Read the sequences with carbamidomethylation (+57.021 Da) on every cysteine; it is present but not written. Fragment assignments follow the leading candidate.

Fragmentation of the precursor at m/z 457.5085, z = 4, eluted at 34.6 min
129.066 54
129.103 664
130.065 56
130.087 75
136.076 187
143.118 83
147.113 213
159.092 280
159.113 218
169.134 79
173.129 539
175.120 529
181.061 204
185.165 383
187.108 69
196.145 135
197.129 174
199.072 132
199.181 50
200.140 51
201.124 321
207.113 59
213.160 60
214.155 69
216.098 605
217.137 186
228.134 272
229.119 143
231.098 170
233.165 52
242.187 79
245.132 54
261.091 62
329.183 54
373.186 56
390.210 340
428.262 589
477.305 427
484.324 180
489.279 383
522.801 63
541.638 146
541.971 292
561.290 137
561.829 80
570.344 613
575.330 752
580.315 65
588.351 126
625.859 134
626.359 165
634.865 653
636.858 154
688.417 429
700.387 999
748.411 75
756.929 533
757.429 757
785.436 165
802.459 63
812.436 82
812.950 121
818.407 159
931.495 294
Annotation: y1 = 175.120; y4 = 484.324; y8^2 = 477.305; y9^2 = 570.344; y10^2 = 634.865; y11^2 = 700.387; y12^2 = 756.929; b2 = 187.108; y9-17^2 = 561.829; y10-18^2 = 625.859; y10-17^2 = 626.359; y12-17^2 = 748.411; a2 = 159.113; internal SQL = 329.183; immonium W = 159.092; y12^2 iso1 = 757.429
Candidate peptides:
* VSQLMEWANKRPVIR (0.99)
Modifications: none
Theoretical neutral mass: 1825.9985 Da
Bond coverage: 8 of 14
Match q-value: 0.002
Taxon: Mus musculus
Precursor neutral mass: 1826.005 Da

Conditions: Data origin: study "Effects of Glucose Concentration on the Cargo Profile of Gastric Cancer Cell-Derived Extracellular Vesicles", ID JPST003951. Species sampled: Mus musculus. Recorded for this sample: strain: GAN-KP gastric cancer cells; material: extracellular vesicles from conditioned medium. Enzymatic digestion was performed using trypsin. The spectra were recorded on Q Exactive.